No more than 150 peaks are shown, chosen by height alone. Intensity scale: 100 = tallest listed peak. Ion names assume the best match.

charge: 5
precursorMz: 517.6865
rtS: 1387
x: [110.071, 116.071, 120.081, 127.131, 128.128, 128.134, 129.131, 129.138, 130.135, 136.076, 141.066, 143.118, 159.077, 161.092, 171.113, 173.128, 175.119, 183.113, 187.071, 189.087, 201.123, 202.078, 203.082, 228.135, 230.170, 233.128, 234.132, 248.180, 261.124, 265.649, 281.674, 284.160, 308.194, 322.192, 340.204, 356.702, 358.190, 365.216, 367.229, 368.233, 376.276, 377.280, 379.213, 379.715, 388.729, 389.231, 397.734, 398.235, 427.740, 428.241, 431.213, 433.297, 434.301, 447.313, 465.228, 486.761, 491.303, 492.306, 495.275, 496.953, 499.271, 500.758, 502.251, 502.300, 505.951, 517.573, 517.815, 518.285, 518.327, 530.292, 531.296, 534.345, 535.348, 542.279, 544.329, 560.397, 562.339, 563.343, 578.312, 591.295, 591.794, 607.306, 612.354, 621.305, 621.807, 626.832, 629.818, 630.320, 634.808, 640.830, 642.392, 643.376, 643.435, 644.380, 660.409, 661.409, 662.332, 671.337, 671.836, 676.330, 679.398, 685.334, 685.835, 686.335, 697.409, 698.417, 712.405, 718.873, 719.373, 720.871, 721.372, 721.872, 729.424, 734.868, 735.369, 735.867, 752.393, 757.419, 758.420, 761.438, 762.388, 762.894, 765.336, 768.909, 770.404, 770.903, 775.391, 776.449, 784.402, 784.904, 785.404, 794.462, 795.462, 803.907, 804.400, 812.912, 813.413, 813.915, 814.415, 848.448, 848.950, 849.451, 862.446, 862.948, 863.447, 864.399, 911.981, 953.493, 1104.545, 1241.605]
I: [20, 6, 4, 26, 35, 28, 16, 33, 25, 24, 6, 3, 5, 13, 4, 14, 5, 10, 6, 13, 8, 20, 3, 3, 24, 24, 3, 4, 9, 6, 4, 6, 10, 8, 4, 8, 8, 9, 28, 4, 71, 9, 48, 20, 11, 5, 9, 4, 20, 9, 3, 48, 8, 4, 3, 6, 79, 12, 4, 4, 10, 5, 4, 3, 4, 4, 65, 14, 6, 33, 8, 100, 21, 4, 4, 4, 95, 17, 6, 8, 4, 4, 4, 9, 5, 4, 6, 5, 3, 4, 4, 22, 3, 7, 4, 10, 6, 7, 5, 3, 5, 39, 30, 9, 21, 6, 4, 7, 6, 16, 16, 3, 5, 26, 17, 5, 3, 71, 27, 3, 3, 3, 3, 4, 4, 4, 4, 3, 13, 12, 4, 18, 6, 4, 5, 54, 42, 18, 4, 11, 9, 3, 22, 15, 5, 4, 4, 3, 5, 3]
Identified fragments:
y1: 376.276
y2: 491.303
y3: 562.339
y3^2+: 281.674
y4: 661.409
b2: 189.087
b4: 431.213
b5: 502.251
b7: 752.393
b10: 1104.545
b11: 1241.605
b11^2+: 621.305
b12^2+: 685.334
b13^2+: 734.868
b14^2+: 784.402
b15^2+: 812.912
b15^3+: 542.279
b16^2+: 862.446
b17^2+: 911.981
y3-H2O: 544.329
b3-H2O: 284.160
b12-H2O^2+: 676.330
b14-H2O^2+: 775.391
b15-H2O^2+: 803.907
b15-NH3^2+: 804.400
b18-H2O^2+: 953.493
a2: 161.092
immonium H: 110.071
tag ion: 230.170
reporter: 127.131
reporter: 128.128
reporter: 128.134
reporter: 129.131
reporter: 129.138
reporter: 130.135
y1 isotope: 377.280
y2 isotope: 492.306
y3 isotope: 563.343
b11^2+ isotope: 621.807
b12^2+ isotope: 685.835
b12^2+ 2nd isotope: 686.335
b13^2+ isotope: 735.369
b13^2+ 2nd isotope: 735.867
b14^2+ isotope: 784.904
b14^2+ 2nd isotope: 785.404
b15^2+ isotope: 813.413
b15^2+ 2nd isotope: 813.915
b15^2+ 3rd isotope: 814.415
b16^2+ isotope: 862.948
b16^2+ 2nd isotope: 863.447
Possible peptides:
1. TSLEAIHQSHHQVVGVVTVADK[TMT6plex]: 99%
Modified residues: a TMT 6/10/11-plex tag on K22
Molecular formula: C110[13C]4H187N32[15N]O35
Calculated mass: 2583.3972 Da
Error: -0.4 ppm
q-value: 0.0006
Neutral mass: 2583.396 Da
Order taken from the database: T1-S2, L3-E4, I6-H7, Q8-H10

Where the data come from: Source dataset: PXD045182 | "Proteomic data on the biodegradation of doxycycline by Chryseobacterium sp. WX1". Biological source: Chryseobacterium sp. P567. The sample: strain: WX1; material: cells; time: 24 h; medium: doxycycline degradation medium. Proteins were cut into peptides with trypsin. Fragmentation by HCD; spectra measured on Orbitrap Exploris 480.